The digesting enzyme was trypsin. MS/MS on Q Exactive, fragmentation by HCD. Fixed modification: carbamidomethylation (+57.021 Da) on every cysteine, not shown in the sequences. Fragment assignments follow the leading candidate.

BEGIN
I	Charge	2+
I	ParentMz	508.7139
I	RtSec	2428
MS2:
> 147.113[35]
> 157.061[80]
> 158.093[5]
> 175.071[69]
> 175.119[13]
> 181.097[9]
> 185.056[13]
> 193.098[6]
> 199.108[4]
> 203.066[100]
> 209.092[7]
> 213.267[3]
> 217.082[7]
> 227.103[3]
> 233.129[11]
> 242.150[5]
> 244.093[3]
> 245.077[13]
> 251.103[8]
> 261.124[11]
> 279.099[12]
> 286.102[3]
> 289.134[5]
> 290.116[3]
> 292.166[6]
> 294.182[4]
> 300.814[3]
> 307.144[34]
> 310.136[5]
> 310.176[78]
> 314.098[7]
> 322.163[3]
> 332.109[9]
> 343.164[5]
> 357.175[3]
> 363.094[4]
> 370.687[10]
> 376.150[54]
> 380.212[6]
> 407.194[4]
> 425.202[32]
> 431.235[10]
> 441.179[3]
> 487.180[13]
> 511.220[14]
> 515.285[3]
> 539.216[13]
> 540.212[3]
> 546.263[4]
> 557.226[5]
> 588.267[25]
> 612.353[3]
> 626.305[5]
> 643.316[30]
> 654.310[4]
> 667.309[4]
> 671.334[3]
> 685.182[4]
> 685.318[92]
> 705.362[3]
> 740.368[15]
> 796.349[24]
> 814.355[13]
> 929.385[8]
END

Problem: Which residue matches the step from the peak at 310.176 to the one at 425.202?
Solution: The observed gap, 115.026, agrees with the residue mass of aspartate (D), 115.027.

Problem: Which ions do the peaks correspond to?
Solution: y1 (147.113); y2 (310.176); y3 (425.202); y4 (588.267); y5 (685.318); y5(2+) (343.164); y6 (814.355); y7 (929.385); b2 (203.066); b3 (332.109); y2-18 (292.166); y3-18 (407.194); y5-18 (667.309); y6-18 (796.349); b2-18 (185.056); b3-18 (314.098); a2 (175.071); internal-EP-28 (199.108); internal-EP-18 (209.092); internal-DE-28 (217.082); internal-EP (227.103); internal-PY-28 (233.129); internal-DE (245.077); internal-YD-28 (251.103); internal-PY (261.124); internal-YD (279.099); internal-PYD (376.150); internal-PYDY (539.216)

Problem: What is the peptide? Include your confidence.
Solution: SDEPYDYK
Chance of being right: 0.99
Also possible: nothing close